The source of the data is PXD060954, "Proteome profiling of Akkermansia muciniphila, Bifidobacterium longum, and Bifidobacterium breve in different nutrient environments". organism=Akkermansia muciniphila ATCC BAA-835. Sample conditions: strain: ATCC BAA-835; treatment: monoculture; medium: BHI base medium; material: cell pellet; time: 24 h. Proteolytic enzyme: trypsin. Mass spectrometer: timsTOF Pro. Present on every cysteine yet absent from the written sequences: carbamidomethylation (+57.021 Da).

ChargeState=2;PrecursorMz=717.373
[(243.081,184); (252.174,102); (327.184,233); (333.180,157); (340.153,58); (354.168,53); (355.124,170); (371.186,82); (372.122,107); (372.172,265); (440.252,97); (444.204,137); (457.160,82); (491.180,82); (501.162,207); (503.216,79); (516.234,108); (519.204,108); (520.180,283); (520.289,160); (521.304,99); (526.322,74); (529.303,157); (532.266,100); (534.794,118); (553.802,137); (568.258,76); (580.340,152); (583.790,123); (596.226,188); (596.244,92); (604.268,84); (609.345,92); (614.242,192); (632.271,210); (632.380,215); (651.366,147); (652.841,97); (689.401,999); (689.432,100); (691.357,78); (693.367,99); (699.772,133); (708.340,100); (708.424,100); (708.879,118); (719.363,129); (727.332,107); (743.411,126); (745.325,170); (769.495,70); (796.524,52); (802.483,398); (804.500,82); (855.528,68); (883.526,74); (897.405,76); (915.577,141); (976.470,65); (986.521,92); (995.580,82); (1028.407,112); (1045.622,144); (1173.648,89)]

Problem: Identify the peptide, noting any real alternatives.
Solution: EMEELLGLVCLK
Match confidence: 99%

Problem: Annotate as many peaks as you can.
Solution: 243.081 b2-H2O, 372.122 b3-H2O, 501.162 b4-H2O, 503.216 int(MEEL), 604.268 a5, 614.242 b5-H2O, 632.271 b5, 632.380 y5, 652.841 y11++, 689.401 y6, 727.332 b6-H2O, 802.483 y7, 915.577 y8, 1173.648 y10

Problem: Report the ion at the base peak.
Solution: m/z 689.401 is assigned as y6, that is, the last 6 residues (GLVCLK), charge 1+.

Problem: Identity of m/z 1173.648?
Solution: The peak at m/z 1173.648 is y10: the last 10 residues (EELLGLVCLK), charge 1+.

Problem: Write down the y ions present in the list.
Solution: y5, y6, y7, y8, y10 and y11.